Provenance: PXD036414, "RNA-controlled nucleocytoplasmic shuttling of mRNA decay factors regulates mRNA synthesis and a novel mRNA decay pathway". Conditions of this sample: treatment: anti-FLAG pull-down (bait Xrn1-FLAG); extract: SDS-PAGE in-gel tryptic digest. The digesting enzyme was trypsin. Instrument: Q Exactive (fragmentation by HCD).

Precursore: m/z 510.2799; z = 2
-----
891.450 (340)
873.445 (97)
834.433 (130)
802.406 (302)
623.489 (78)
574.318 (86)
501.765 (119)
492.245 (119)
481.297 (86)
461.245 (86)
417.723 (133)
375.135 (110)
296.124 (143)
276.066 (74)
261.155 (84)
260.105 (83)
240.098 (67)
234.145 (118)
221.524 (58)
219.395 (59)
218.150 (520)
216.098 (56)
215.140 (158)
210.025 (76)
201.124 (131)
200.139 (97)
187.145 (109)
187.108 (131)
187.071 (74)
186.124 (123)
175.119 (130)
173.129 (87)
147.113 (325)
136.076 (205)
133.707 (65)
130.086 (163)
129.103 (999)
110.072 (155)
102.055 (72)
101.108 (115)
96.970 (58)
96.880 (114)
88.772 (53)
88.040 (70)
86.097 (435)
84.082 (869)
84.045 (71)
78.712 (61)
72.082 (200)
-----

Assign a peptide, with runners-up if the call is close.
KGPYLQDAK
Chance of being right: 0.99

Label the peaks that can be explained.
84.05	imm. Q-NH3
84.08	imm. K-NH3
86.10	imm. L/I
88.04	imm. D
101.11	a1+
129.10	y1-H2O+
130.09	y1-NH3+
136.08	imm. Y
147.11	y1+
186.12	b2+
200.14	y2-H2O+
201.12	y2-NH3+
218.15	y2+
417.72	y7++
501.77	p-NH3++
574.32	y5+
802.41	b7+
834.43	y7+
873.45	b8+
891.45	y8+

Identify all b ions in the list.
b2, b7 and b8.